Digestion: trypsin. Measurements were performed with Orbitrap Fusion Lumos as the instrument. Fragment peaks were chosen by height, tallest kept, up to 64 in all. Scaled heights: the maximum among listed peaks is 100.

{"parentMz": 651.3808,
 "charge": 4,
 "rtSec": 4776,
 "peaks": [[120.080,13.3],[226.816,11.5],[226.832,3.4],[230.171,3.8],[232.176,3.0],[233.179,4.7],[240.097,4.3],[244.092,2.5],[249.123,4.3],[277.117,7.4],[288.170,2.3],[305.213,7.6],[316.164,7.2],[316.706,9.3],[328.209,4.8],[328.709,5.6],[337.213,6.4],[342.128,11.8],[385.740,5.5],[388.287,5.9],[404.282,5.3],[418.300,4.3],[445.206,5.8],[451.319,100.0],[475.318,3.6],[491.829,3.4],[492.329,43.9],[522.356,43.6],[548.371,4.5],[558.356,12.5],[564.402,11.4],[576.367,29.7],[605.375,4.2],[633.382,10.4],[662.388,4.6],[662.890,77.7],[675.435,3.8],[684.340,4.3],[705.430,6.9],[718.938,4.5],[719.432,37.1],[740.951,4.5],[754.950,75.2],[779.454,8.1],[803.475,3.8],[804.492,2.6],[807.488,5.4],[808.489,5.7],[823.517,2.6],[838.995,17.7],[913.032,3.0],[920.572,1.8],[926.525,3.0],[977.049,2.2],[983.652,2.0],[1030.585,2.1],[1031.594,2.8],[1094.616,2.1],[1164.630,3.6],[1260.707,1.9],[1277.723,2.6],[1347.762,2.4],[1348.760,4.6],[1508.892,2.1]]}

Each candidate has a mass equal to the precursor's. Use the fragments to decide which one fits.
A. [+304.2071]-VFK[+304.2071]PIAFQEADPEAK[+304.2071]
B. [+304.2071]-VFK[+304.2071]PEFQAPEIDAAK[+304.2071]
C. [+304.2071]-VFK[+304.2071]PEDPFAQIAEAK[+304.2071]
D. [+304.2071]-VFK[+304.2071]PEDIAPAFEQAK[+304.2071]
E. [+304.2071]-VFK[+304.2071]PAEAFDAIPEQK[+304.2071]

Best fit: D
Compare the matched b and y ions: 5 for A, 6 for B, 7 for C, 16 for D and 5 for E.

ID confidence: 99%
Peak labels:
imm. F: 120.080
int(FE-CO): 249.123
int(FE): 277.117
tag ion: 305.213
int(PAF): 316.164
int(PED): 342.128
b1: 404.282
int(PAFE): 445.206
y1: 451.319
b3²⁺: 492.329
y2: 522.356
b5²⁺: 605.375
y3-NH3: 633.382
b6²⁺: 662.890
b7²⁺: 719.432
b8²⁺: 754.950
y4: 779.454
b9²⁺: 803.475
b10²⁺: 838.995
y5: 926.525
b12²⁺: 977.049
b3: 983.652
y7: 1094.616
b8: 1508.892
Probable co-eluting peptide: [+304.2071]-LGTPPPYLDQLK[+304.2071], charge 3, m/z 650.72; its peaks: b2 475.318, y2 564.402, b3 576.367, y4 807.488, y5 920.572, b7 1030.585